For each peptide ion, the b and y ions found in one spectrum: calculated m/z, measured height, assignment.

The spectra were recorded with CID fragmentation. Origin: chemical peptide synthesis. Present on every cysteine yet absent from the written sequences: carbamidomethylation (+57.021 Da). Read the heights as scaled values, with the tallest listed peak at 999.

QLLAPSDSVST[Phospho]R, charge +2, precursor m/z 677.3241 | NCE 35
242.150 30 b2
355.234 60 b3
356.133 70 y2
416.166 20 y7(2+)
426.271 70 b4
443.165 20 y3
464.692 40 y8(2+)
500.211 40 y9(2+)
523.324 20 b5
542.233 30 y4
556.753 20 y10(2+)
610.356 70 b6
613.295 999 y11(2+)
629.265 130 y5
744.292 20 y6
812.415 20 b8
911.483 10 b9
928.377 320 y8
999.414 60 y9
1112.498 30 y10
1225.582 50 y11

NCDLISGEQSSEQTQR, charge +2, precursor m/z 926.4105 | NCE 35
275.081 30 b2
303.178 20 y2
390.108 130 b3
404.225 80 y3
503.192 200 b4
532.284 110 y4
616.276 180 b5
661.326 100 y5
675.318 10 y12(2+)
703.308 70 b6
731.860 10 y13(2+)
748.358 170 y6
760.329 20 b7
835.390 270 y7
869.389 30 y15(2+)
889.372 90 b8
963.449 230 y8
1017.431 90 b9
1092.492 100 y9
1104.463 70 b10
1149.513 410 y10
1191.495 30 b11
1236.545 999 y11
1320.537 60 b12
1349.629 210 y12
1448.596 60 b13
1462.713 50 y13
1549.643 20 b14
1577.740 60 y14
1677.702 40 b15

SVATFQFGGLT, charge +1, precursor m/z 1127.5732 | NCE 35
494.261 46 y5
622.320 138 y6
634.320 46 b6
769.388 108 y7
781.388 138 b7
838.409 61 b8
870.436 123 y8
895.431 154 b9
941.473 200 y9
1008.515 999 b10

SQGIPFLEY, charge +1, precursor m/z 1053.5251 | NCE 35
424.208 20 y3
630.325 50 b6
668.329 999 y5
743.409 110 b7
781.413 20 y6
838.435 40 y7
872.451 250 b8

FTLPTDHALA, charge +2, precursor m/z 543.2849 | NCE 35
203.139 20 y2
249.123 140 b2
314.158 10 y6(2+)
362.207 30 b3
362.685 50 y7(2+)
406.701 10 b7(2+)
411.235 50 y4
419.227 340 y8(2+)
442.219 100 b8(2+)
459.260 20 b4
469.751 90 y9(2+)
498.761 360 b9(2+)
526.262 160 y5
560.308 10 b5
627.310 30 y6
675.335 40 b6
724.362 999 y7
812.394 10 b7
837.446 330 y8
883.431 70 b8
938.494 20 y9
996.515 60 b9

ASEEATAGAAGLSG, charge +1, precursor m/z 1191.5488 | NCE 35
417.162 10 b4
532.273 62 y7
603.310 62 y8
660.284 62 b7
704.357 52 y9
717.305 42 b8
775.394 31 y10
788.342 187 b9
859.379 312 b10
904.437 31 y11
916.401 250 b11
1029.485 999 b12
1033.480 10 y12
1116.517 739 b13

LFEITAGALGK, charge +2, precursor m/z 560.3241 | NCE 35
204.134 60 y2
261.160 420 b2
317.218 70 y3
388.255 70 y4
390.202 330 b3
430.248 20 y9(2+)
445.277 290 y5
503.286 250 b4
516.314 280 y6
604.334 90 b5
617.362 599 y7
675.371 100 b6
730.446 450 y8
732.393 30 b7
803.430 40 b8
859.488 999 y9
916.514 80 b9
973.535 30 b10
1006.557 40 y10

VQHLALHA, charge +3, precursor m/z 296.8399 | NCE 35
183.100 53 b3(2+)
206.121 53 y4(2+)
227.114 79 y2
228.134 53 b2
239.642 53 b4(2+)
262.663 263 y5(2+)
275.161 53 b5(2+)
331.193 315 y6(2+)
340.198 105 y3
365.193 263 b3
395.222 999 y7(2+)
400.232 394 b7(2+)
411.235 210 y4
524.319 53 y5